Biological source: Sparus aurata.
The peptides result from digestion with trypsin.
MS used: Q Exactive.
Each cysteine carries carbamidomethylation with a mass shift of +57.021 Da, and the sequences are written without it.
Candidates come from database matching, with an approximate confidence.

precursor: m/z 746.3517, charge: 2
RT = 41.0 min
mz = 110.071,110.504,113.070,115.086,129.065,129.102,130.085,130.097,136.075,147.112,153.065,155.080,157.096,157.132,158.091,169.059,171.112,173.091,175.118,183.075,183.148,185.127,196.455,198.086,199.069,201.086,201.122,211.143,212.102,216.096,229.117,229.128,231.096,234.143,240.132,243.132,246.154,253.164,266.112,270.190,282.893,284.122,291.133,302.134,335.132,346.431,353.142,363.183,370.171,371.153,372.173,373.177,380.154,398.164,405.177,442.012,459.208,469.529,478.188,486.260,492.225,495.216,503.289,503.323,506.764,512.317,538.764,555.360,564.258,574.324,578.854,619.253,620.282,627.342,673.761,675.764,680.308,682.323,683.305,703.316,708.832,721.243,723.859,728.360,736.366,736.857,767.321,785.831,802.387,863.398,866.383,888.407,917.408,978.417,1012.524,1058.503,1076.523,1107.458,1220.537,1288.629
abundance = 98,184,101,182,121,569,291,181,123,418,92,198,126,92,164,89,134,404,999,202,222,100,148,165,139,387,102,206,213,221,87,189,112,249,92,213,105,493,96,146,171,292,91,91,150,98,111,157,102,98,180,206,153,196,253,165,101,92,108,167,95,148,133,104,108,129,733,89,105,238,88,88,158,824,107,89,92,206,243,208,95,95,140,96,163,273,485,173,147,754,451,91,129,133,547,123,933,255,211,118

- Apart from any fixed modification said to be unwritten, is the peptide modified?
  Yes. Reportable: oxidation on M8.

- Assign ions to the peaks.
  147.112,y1 +K
234.143,y2 +S
363.183,y3 +E
492.225,y4 +E
620.282,y5 +Q
767.321,y6 +M[Oxidation]
866.383,y7 +V
1076.523,y9 +PL
538.764,y9++
201.086,b2 +EA
302.134,b3 +T
129.102,y1-H2O
130.085,y1-NH3
703.316,y6-CH4SO
802.387,y7-CH4SO
1012.524,y9-CH4SO
1058.503,y9-H2O
506.764,y9-CH4SO++
183.075,b2-H2O
284.122,b3-H2O
398.164,b4-H2O
495.216,b5-H2O
173.091,a2

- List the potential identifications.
  1. EATNPLVM[Oxidation]QEESK: confident
Probably mixed in: LRIEDCEAGTVAR, 2+, precursor 745.37. Ions: y1 175.118, y2 246.154, b2 270.190, y5 503.289, b4 512.317, y6 574.324, b5 627.342, y8 863.398, y9 978.417, y10 1107.458